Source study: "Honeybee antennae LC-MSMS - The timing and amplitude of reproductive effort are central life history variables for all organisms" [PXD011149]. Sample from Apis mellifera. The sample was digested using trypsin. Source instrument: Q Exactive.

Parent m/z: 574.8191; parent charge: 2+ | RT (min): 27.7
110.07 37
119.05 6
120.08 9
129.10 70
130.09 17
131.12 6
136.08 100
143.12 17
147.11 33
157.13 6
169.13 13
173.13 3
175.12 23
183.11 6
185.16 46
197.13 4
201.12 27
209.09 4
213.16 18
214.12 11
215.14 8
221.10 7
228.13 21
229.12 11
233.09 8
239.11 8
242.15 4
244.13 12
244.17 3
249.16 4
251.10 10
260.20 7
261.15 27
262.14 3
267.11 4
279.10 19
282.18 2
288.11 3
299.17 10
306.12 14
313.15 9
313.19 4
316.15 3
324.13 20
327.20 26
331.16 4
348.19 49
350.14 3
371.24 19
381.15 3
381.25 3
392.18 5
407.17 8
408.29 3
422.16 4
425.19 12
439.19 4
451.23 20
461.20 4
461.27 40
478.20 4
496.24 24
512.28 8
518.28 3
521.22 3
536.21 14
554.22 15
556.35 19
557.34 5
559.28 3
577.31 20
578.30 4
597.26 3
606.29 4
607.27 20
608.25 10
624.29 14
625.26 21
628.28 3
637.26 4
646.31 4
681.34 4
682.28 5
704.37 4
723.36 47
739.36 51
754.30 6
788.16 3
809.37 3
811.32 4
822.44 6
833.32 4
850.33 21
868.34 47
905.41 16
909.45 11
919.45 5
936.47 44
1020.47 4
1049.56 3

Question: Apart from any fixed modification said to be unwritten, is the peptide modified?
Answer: None to report.

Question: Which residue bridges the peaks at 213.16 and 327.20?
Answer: Difference 114.04, in line with asparagine (N) (residue mass 114.04).

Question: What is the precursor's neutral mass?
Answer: It comes to 1147.624 Da, via (m/z − 1.00728) × 2.

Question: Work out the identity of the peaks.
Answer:
129.10  y1-H2O
130.09  y1-NH3
136.08  imm Y
147.11  y1
185.16  a2
213.16  b2
244.13  y2-H2O
262.14  y2
299.17  internal VQA
313.19  internal NVV
327.20  b3
496.24  y4
606.29  y5-H2O
607.27  y5-NH3
624.29  y5
723.36  y6
822.44  y7
919.45  y8-NH3
936.47  y8
1049.56  y9

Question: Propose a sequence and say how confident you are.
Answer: VLNVVQAYDK (prob. 99%)
Probable second peptide in the scan: GEHTEAEGGIYDISNK/3 at m/z 573.93, with y2 261.15, b3 324.13, y3 348.19, y4 461.27, b5 554.22, b7 754.30, b9 868.34